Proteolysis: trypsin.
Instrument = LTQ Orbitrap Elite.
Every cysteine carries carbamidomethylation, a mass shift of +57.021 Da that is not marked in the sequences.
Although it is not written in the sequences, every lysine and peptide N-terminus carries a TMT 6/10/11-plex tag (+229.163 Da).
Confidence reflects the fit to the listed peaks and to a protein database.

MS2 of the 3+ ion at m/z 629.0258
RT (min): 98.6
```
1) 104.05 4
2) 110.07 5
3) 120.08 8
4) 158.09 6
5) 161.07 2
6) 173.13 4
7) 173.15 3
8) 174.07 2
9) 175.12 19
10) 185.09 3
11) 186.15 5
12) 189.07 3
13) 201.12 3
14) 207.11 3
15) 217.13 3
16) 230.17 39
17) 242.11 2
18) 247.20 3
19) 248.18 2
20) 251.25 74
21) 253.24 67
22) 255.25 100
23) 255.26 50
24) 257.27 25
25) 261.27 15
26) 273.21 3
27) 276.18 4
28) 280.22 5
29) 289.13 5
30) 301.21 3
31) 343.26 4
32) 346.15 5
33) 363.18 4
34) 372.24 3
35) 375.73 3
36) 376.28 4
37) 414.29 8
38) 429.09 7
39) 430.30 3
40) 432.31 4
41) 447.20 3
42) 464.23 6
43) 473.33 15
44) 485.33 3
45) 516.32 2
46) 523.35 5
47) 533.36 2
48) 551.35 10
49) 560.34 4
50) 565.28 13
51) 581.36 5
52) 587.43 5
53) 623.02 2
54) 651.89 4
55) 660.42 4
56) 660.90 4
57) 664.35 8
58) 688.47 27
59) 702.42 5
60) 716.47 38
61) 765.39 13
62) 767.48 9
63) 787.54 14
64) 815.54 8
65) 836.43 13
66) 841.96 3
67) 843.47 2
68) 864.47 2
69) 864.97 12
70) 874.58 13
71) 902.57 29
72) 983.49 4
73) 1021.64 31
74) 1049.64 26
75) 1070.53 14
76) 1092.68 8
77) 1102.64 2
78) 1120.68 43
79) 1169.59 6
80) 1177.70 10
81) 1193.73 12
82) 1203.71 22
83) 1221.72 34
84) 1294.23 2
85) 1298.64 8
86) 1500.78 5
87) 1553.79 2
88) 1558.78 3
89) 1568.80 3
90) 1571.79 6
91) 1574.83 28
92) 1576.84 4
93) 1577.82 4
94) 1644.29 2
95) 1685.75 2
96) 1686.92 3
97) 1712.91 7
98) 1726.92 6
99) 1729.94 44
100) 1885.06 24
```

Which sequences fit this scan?
  KEVSFATVTTGMR, probability 0.99

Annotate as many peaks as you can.
immonium M 104.05 | immonium F 120.08 | y(1)-NH3 158.09 | y(1) 175.12 | cleaved tag 230.17 | y(2)-NH3 289.13 | y(3)-NH3 346.15 | y(3) 363.18 | y(4)-NH3 447.20 | y(4) 464.23 | b(5)-H2O^2 516.32 | y(5) 565.28 | b(1) 587.43 | parent-H2O^3 623.02 | b(8)-H2O^2 651.89 | b(8)^2 660.90 | y(6) 664.35 | a(2) 688.47 | b(9)-H2O^2 702.42 | b(2) 716.47 | y(7) 765.39 | a(3) 787.54 | b(3) 815.54 | y(8) 836.43 | a(4) 874.58 | b(4) 902.57 | y(9) 983.49 | a(5) 1021.64 | b(5) 1049.64 | y(10) 1070.53 | a(6) 1092.68 | b(6) 1120.68 | y(11) 1169.59 | a(7) 1193.73 | b(7)-H2O 1203.71 | b(7) 1221.72 | y(12) 1298.64 | parent 1885.06

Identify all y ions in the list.
y1, y3, y4, y5, y6, y7, y8, y9, y10, y11 and y12.

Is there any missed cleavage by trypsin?
Count: 1. Location: after K1.

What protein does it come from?
Aldehyde oxidase 6 (A0A3Q2DJQ9), residues 433 to 445; number of other genes with the same peptide: 2.